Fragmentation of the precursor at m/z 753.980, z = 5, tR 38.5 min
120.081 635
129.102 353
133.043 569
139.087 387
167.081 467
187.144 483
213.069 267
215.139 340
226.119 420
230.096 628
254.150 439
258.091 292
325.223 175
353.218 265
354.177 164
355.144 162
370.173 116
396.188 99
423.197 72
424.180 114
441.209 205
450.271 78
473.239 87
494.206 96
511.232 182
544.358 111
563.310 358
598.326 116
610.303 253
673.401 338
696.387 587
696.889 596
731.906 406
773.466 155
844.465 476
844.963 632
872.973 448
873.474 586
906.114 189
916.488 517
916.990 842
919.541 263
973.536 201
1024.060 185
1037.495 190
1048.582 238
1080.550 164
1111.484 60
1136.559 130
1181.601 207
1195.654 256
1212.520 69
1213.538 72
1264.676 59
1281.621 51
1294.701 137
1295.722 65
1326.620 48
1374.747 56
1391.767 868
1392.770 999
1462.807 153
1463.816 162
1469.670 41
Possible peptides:
1) C[Carbamidomethyl]PPGVVPAC[Carbamidomethyl]HNSKDTVTISGPQ[Deamidated]APVFEFVEQLRK (prob. 0.40)
2) C[Carbamidomethyl]PPGVVPAC[Carbamidomethyl]HN[Deamidated]SKDTVTISGPQAPVFEFVEQLRK (prob. 0.30)
Neutral mass: 3764.864 Da
What each peak is (best match):
120.081 635 immonium F
129.102 353 y1-H2O
133.043 569 a1
139.087 387 ?
167.081 467 ?
187.144 483 int TI-CO
213.069 267 ?
215.139 340 int TI
226.119 420 ?
230.096 628 a2
254.150 439 int PGV
258.091 292 b2
325.223 175 ?
353.218 265 int PGVV
354.177 164 ?
355.144 162 b3
370.173 116 ?
396.188 99 ?
423.197 72 ?
424.180 114 ?
441.209 205 ?
450.271 78 int PPGVV
473.239 87 int PVFE
494.206 96 ?
511.232 182 b5
544.358 111 y4
563.310 358 ?
598.326 116 y9(2+)
610.303 253 b6
673.401 338 y5
696.387 587 y11(2+)
696.889 596 y11(2+) iso1
731.906 406 y12(2+)
773.466 155 ?
844.465 476 ?
844.963 632 y14(2+)
872.973 448 ?
873.474 586 y15(2+)
906.114 189 ?
916.488 517 ?
916.990 842 y16(2+)
919.541 263 y7
973.536 201 y17(2+)
1024.060 185 y18(2+)
1037.495 190 ?
1048.582 238 y8
1080.550 164 ?
1111.484 60 ?
1136.559 130 ?
1181.601 207 y21(2+)
1195.654 256 y9
1212.520 69 ?
1213.538 72 ?
1264.676 59 ?
1281.621 51 ?
1294.701 137 y10
1295.722 65 ?
1326.620 48 ?
1374.747 56 y11-NH3
1391.767 868 y11
1392.770 999 y11 iso1
1462.807 153 y12
1463.816 162 y12 iso1
1469.670 41 ?

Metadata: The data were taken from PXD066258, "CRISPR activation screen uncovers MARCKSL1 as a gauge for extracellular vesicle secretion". The sample analysed here came from Homo sapiens. Enzymatic digestion was performed using trypsin. Acquired with HCD fragmentation.